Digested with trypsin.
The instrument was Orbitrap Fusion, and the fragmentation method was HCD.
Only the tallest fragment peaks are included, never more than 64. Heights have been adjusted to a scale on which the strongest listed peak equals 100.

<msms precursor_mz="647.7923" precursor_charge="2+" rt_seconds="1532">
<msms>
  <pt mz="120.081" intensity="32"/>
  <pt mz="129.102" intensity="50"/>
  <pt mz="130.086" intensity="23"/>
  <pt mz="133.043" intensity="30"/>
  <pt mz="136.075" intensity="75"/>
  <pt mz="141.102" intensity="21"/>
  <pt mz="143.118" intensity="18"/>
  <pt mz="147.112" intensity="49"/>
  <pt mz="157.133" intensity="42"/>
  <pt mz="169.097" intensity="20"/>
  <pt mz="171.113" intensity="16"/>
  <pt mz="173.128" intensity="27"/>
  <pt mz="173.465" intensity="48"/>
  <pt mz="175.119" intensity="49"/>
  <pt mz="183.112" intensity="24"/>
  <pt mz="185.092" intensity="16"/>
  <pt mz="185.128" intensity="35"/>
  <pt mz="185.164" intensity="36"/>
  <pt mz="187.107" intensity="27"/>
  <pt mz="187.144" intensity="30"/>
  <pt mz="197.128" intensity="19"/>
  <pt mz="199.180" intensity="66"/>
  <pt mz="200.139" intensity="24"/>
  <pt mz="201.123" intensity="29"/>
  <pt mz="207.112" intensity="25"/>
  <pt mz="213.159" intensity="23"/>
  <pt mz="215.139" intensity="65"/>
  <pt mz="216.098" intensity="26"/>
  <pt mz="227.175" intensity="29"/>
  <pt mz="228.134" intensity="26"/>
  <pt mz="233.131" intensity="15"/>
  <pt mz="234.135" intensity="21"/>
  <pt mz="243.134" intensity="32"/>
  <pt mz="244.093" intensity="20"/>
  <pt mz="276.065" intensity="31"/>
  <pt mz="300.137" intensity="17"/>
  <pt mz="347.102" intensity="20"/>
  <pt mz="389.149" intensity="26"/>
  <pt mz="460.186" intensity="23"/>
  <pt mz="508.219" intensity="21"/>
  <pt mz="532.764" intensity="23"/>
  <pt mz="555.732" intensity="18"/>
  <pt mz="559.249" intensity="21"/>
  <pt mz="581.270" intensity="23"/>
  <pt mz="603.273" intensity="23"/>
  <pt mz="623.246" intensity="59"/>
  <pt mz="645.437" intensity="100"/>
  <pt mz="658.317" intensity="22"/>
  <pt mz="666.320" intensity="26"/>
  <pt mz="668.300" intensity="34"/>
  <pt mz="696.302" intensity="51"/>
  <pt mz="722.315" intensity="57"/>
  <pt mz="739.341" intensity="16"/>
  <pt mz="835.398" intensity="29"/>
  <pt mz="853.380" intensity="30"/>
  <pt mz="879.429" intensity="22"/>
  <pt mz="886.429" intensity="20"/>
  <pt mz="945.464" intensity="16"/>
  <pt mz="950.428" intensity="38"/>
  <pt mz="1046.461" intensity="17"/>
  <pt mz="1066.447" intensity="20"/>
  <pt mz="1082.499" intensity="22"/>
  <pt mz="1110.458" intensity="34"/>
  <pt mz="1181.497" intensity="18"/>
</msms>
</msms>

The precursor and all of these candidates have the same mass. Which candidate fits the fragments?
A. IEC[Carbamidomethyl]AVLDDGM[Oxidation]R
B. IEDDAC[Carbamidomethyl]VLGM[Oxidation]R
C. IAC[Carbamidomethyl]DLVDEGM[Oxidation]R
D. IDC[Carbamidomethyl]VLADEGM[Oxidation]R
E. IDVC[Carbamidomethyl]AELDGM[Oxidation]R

Chosen: C (IAC[Carbamidomethyl]DLVDEGM[Oxidation]R).

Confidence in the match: firm, 99%
Peak labels:
- imm. C(cam), 133.04
- a2, 157.13
- y1, 175.12
- b2, 185.13
- internal AC[Carbamidomethyl]D, 347.10
- internal C[Carbamidomethyl]DL, 389.15
- b4, 460.19
- y4, 508.22
- y9 2+, 555.73
- y5-CH4SO, 559.25
- y5, 623.25
- y6-CH4SO, 658.32
- y6, 722.32
- y7, 835.40
- y8-CH4SO, 886.43
- y8, 950.43
- y9-CH4SO, 1046.46
- y9, 1110.46
- y10, 1181.50